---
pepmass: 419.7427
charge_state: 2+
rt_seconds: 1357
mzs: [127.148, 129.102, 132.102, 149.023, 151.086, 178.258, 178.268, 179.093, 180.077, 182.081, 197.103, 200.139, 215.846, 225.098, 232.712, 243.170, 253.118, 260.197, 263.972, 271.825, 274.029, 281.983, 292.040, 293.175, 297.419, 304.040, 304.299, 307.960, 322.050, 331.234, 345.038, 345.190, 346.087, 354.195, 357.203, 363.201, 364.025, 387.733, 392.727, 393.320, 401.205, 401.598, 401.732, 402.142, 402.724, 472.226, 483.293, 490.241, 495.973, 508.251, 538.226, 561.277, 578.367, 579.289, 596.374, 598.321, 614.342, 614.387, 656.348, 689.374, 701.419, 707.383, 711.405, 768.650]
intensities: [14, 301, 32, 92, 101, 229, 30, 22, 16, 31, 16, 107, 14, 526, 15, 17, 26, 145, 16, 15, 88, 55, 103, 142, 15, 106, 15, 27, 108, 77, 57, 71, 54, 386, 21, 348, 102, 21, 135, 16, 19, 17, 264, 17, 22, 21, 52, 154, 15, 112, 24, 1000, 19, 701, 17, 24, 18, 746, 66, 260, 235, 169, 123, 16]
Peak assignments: y1 132.102, y2 260.197, y3 331.234, y6 614.387, y7 701.419, b2 225.098, b5 508.251, b6 579.289, b7 707.383, b7^2 354.195, y2-NH3 243.170, y6-H2O 596.374, b5-H2O 490.241, b6-H2O 561.277, b7-H2O 689.374, b7-H2O^2 345.190, a2 197.103, internal AK 200.139, internal PSVAK 483.293
Assignment: HSPSVAKI (0.99)
PTMs: none
Formula: C37H63N11O11
Calculated mass: 837.4709 Da
Error: -0.0 ppm
Bonds covered: 5 of 7
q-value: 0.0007
Source protein: Probable helicase senataxin (SETX, Q7Z333)
Protein positions: 1951-1958
Measured neutral mass: 837.471 Da

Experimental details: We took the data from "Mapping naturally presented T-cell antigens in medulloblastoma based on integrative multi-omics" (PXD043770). The sample was obtained from Homo sapiens. Sample conditions: material: brain tumor tissue; clinical group: medulloblastoma; extract: HLA class I immunoprecipitation (W6/32). Digestion enzyme: none used. Acquisition details: instrument Orbitrap Fusion Lumos, fragmentation CID.